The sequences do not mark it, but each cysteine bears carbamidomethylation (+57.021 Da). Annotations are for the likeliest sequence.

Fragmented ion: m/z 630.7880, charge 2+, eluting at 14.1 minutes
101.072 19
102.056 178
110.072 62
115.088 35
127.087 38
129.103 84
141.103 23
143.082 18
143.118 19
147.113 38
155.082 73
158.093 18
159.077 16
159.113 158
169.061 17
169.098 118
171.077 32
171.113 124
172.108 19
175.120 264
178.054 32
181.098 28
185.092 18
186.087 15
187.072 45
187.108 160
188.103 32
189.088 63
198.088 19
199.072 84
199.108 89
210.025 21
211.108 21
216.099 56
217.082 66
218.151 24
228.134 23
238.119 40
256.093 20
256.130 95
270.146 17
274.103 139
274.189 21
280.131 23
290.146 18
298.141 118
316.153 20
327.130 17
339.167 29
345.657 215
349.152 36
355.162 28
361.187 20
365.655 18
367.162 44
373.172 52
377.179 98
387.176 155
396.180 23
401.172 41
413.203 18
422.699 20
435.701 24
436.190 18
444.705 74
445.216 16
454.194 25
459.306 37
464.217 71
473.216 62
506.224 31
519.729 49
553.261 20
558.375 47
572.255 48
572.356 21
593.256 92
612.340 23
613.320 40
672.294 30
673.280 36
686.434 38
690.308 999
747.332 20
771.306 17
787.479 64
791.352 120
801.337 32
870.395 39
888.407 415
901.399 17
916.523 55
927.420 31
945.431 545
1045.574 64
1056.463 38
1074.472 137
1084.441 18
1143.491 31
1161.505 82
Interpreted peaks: 175.120 [y1]; 290.146 [y2]; 377.179 [y3]; 506.224 [y4]; 593.256 [y5]; 690.308 [y6]; 345.657 [y6²⁺]; 791.352 [y7]; 396.180 [y7²⁺]; 888.407 [y8]; 444.705 [y8²⁺]; 945.431 [y9]; 473.216 [y9²⁺]; 1074.472 [y10]; 1161.505 [y11]; 187.108 [b2]; 316.153 [b3]; 373.172 [b4]; 158.093 [y1-NH3]; 672.294 [y6-H2O]; 673.280 [y6-NH3]; 387.176 [y7-H2O²⁺]; 870.395 [y8-H2O]; 435.701 [y8-H2O²⁺]; 436.190 [y8-NH3²⁺]; 927.420 [y9-H2O]; 464.217 [y9-H2O²⁺]; 1056.463 [y10-H2O]; 1143.491 [y11-H2O]; 572.255 [y11-H2O²⁺]; 169.098 [b2-H2O]; 298.141 [b3-H2O]; 355.162 [b4-H2O]; 553.261 [b6-H2O]; 159.113 [a2]; 127.087 [internal GP-CO]; 155.082 [internal GP]; 159.077 [internal EG-CO]; 169.061 [internal EG-H2O]; 171.113 [internal PT-CO]; 181.098 [internal PT-H2O]; 185.092 [internal PS]; 187.072 [internal EG]; 189.088 [internal SE-CO]; 199.072 [internal SE-H2O]; 199.108 [internal PT]; 217.082 [internal SE]; 238.119 [internal GPT-H2O]; 256.093 [internal SEG-H2O]; 256.130 [internal GPT]; 274.103 [internal SEG]; 102.056 [immonium E]
Proposed peptides: {"VSEGPTPSESDR": 0.99}
Modifications: none; Molecular formula: C50H81N15O23; Calculated mass: 1259.5630 Da; Precursor error: -1.2 ppm; Intensity explained: 79%; Protein match: Serine--tRNA ligase, cytoplasmic (FUG_LOCUS416590, A0A2H3GML9); Position in protein: 226-237; Neutral mass: 1259.561 Da

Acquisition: Species: Fusarium graminearum. Proteins were digested with trypsin. Spectra were acquired on Q Exactive.